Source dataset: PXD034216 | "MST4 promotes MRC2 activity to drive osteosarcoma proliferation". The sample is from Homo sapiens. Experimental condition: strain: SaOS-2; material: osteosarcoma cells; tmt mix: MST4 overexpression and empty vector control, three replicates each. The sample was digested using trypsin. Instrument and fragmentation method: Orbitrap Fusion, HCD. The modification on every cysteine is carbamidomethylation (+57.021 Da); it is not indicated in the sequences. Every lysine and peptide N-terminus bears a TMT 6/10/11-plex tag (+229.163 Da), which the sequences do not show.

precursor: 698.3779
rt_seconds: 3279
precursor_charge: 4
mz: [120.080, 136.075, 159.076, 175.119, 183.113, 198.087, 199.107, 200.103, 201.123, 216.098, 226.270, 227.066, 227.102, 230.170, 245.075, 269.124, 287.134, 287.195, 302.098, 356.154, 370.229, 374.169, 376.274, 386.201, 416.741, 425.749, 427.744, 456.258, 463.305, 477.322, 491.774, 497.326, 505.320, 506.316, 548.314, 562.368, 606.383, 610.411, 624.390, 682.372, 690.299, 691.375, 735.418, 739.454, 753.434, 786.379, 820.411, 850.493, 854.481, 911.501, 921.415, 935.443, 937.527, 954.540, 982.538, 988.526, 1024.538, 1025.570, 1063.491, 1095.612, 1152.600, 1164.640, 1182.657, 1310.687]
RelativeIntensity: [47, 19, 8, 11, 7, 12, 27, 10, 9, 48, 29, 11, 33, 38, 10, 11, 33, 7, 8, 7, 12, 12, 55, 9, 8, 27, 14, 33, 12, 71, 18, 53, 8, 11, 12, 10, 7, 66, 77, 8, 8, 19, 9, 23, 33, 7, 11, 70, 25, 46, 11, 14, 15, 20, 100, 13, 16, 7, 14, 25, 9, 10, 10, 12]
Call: GPLLEDGALSQAVSAGASSPEFTK [99%]
Mods: only the fixed ones | Molecular formula: C117[13C]8H202N28[15N]2O41 | Precursor error: -1.0 ppm | Explained intensity: 78% | Bonds covered: 18 of 23 | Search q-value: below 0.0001 | Protein: Protein FAM98A (FAM98A, Q8NCA5) | Location: 21-44
Peak identities: imm. F (120.080); int(SA) (159.076); int(LS-H2O) (183.113); int(SQ-H2O) (198.087); int(PE-CO) (199.107); int(QA) (200.103); int(LS) (201.123); int(SQ) (216.098); int(ED-H2O) (227.066); int(PE) (227.102); tag ion (230.170); int(ED) (245.075); int(SQA-H2O) (269.124); int(SQA) (287.134); b1 (287.195); int(EDG) (302.098); int(PEF) (374.169); y1 (376.274); int(SQAV) (386.201); y5-H2O++ (416.741); y5++ (425.749); y2 (477.322); b3 (497.326); y3-H2O (606.383); b4 (610.411); y3 (624.390); y4-H2O (735.418); b5 (739.454); y4 (753.434); y5 (850.493); b6 (854.481); b7 (911.501); y6 (937.527); a8 (954.540); b8 (982.538); y7 (1024.538); b9 (1095.612); y9 (1152.600); b10-H2O (1164.640); b10 (1182.657); y11 (1310.687)